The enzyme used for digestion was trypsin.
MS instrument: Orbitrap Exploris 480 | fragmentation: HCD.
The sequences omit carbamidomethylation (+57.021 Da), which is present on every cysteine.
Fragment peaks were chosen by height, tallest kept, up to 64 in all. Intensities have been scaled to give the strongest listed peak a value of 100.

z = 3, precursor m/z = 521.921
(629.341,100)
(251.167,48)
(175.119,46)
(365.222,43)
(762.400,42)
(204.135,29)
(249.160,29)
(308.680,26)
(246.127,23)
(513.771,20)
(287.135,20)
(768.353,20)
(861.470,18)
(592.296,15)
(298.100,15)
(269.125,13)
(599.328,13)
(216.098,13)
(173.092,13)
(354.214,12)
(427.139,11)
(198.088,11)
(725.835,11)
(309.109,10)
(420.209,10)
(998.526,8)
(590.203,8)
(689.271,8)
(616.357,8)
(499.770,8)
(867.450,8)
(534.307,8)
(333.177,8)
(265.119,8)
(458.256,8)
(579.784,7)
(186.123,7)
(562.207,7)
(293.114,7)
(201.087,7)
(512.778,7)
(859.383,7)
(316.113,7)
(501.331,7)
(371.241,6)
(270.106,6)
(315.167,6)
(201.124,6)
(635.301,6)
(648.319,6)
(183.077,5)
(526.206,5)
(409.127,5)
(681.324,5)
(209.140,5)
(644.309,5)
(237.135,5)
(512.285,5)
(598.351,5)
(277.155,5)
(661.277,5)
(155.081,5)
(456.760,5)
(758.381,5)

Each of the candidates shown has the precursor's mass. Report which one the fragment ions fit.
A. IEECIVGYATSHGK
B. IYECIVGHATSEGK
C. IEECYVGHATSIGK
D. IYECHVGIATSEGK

D, sequence IYECHVGIATSEGK. b and y ions matched in the spectrum: 2 for A, 10 for B, 2 for C and 13 for D.

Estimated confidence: confident, 99%
Matched peaks:
m/z 186.123: y_2-H2O
m/z 204.135: y_2
m/z 249.160: a_2
m/z 277.155: b_2
m/z 315.167: y_3-H2O
m/z 333.177: y_3
m/z 409.127: internal ECH-H2O
m/z 420.209: y_4
m/z 427.139: internal ECH
m/z 499.770: y_10++
m/z 526.206: internal ECHV
m/z 579.784: y_11++
m/z 590.203: internal YECH
m/z 592.296: y_6
m/z 635.301: y_12-H2O++
m/z 644.309: y_12++
m/z 725.835: y_13++
m/z 762.400: y_8
m/z 859.383: b_7
m/z 861.470: y_9
m/z 998.526: y_10